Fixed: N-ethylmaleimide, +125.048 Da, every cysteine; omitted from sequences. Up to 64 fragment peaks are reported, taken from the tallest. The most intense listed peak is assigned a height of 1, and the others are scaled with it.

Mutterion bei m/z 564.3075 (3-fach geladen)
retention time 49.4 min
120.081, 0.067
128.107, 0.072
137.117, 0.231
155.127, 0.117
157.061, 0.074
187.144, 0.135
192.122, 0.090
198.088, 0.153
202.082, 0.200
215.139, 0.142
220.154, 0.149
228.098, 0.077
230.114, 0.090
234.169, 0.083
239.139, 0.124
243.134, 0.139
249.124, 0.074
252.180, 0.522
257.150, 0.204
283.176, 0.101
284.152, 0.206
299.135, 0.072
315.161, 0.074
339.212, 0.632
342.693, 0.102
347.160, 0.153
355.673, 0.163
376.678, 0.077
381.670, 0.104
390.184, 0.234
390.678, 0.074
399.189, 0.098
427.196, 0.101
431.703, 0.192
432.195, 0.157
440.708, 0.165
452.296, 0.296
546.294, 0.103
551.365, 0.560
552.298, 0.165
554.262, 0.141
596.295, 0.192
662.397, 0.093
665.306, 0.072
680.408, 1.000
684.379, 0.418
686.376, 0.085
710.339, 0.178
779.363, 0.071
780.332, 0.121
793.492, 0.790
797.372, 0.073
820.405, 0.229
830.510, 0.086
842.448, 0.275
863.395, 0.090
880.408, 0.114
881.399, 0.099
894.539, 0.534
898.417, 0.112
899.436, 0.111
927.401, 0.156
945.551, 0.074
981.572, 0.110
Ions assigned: 155.13: y1 +K[Label:13C(6)15N(2)] | 252.18: y2 +P | 339.21: y3 +S | 452.30: y4 +I | 551.37: y5 +V | 680.41: y6 +E | 793.49: y7 +L | 894.54: y8 +T | 981.57: y9 +S | 284.15: b2 +M[Oxidation]K[Label:13C(6)15N(2)] | 596.30: b5 +PTN | 710.34: b6 +N | 355.67: b6^2 | 797.37: b7 +S | 399.19: b7^2 | 898.42: b8 +T | 137.12: y1-18 | 234.17: y2-18 | 662.40: y6-18 | 220.15: b2-64 | 347.16: b6-17^2 | 779.36: b7-18 | 390.18: b7-18^2 | 390.68: b7-17^2 | 880.41: b8-18 | 881.40: b8-17 | 440.71: b8-18^2 | 187.14: int TL-28 | 202.08: int NS | 215.14: int TL | 243.13: int LE | 427.20: int PTNN
Suggested sequence: M[Oxidation]K[Label:13C(6)15N(2)]PTNNSTLEVISPK[Label:13C(6)15N(2)]
Probability correct: 99%
Alternatives: -
Modified residues: oxidation on M1, a heavy SILAC label on K2 and a heavy SILAC label on K15 | Elemental formula: C59[13C]12H123N15[15N]4O25S | Monoisotopic mass: 1689.8942 Da | Precursor mass error: +3.8 ppm | Bonds covered: 11 of 14 | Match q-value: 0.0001 | Source protein: Inositol-3-phosphate synthase (Inos, O97477) | Organism: Drosophila melanogaster | Measured neutral mass: 1689.901 Da | Residues the ladder does not order: M1-K2, P3-N5

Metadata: In terms of species, the sample is from Drosophila melanogaster. Conditions of this sample: strain: S2R+; material: cells; silac mix: Hakai knockdown (heavy) vs lacZ control knockdown (light), forward. Enzyme used for proteolysis: trypsin. Precursors were fragmented using HCD; instrument: Q Exactive Plus.